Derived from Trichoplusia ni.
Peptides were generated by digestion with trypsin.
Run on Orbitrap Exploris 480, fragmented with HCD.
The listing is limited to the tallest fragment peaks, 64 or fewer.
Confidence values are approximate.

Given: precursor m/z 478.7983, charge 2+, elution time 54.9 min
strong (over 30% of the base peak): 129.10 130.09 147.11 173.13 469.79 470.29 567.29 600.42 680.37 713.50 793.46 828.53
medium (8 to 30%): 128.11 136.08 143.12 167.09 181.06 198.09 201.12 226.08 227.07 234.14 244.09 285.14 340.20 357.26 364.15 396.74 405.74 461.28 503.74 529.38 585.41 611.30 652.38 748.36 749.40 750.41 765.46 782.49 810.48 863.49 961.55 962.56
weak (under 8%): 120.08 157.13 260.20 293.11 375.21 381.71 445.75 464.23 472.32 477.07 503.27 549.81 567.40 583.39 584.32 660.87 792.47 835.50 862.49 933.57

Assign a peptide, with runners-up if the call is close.
QDLARLLK (very high)

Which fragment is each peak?
129.10 = y(1)-H2O | 130.09 = y(1)-NH3 | 147.11 = y(1) | 226.08 = b(2)-H2O | 227.07 = b(2)-NH3 | 244.09 = b(2) | 260.20 = y(2) | 340.20 = b(6)-H2O(2+) | 357.26 = y(6)(2+) | 396.74 = b(7)-H2O(2+) | 405.74 = b(7)(2+) | 469.79 = precursor-H2O(2+) | 470.29 = precursor-NH3(2+) | 529.38 = y(4) | 567.29 = b(5)-NH3 | 583.39 = y(5)-NH3 | 584.32 = b(5) | 600.42 = y(5) | 680.37 = b(6)-NH3 | 713.50 = y(6) | 782.49 = a(7) | 792.47 = b(7)-H2O | 793.46 = b(7)-NH3 | 810.48 = b(7) | 828.53 = y(7)

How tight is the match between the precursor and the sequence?
Error +0.6 ppm vs. calculated m/z 478.7980.

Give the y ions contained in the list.
y1, y2, y4, y5, y6 and y7.